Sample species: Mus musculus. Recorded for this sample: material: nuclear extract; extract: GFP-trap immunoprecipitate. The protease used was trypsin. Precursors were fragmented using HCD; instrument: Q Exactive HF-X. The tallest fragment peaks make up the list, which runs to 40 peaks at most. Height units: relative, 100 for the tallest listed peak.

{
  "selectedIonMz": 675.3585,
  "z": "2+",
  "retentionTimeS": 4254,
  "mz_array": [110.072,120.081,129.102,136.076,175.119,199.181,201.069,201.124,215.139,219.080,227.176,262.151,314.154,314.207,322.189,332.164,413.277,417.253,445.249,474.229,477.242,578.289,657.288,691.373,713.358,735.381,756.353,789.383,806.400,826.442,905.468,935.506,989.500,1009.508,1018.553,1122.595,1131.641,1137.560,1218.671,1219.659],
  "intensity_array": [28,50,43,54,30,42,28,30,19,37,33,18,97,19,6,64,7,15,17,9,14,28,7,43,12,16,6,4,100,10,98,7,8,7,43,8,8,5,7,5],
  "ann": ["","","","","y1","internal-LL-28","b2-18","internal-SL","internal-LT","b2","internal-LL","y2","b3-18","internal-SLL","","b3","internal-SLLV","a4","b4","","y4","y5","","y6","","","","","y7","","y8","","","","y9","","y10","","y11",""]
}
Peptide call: MSLLVDLTNTSR, 99%
Elemental formula: C56H100N16O20S
Calculated mass: 1348.7021 Da
Precursor error: +0.3 ppm
Bond coverage: 10 of 11
Source protein: mRNA-capping enzyme (Rngtt, O55236)
Measured neutral mass: 1348.702 Da
Stretches of unproven order: N9-T10